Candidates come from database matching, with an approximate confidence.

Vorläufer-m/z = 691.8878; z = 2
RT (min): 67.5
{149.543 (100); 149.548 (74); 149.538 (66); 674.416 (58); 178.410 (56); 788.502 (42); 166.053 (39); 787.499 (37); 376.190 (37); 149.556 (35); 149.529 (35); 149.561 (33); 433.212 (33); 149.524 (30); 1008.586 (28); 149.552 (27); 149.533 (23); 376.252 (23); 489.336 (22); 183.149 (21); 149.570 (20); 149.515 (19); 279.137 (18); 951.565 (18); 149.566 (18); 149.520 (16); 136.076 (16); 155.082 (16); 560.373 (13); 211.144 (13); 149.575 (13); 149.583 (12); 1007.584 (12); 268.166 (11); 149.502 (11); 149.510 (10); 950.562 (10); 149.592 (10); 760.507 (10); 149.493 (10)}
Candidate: (tmtpro)-AIANLYGPLM(ox)
ID confidence: almost certain
Modifications: a TMTpro tag on the N-terminus and oxidation on M10
Theoretical neutral mass: 1381.7600 Da
Explained intensity: 30%
Backbone bonds with an ion: 9 of 9
Protein match: Ran GTPase-activating protein 1 (RANGAP1, P46060)
Location: 531-540
Taxon: Homo sapiens
Peptide ends: one end was not made by the enzyme
Order taken from the database: none
Assigned peaks: [(136.076, "imm Y"), (166.053, "y1"), (268.166, "GPL internal"), (279.137, "y2"), (376.190, "y3"), (376.252, "b1"), (433.212, "y4"), (489.336, "b2"), (560.373, "b3"), (674.416, "b4"), (787.499, "b5"), (950.562, "b6"), (1007.584, "b7")]

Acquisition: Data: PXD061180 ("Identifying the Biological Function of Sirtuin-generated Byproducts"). The sample derives from Homo sapiens. enzyme=trypsin. Recorded with HCD fragmentation (instrument: Orbitrap Fusion Lumos).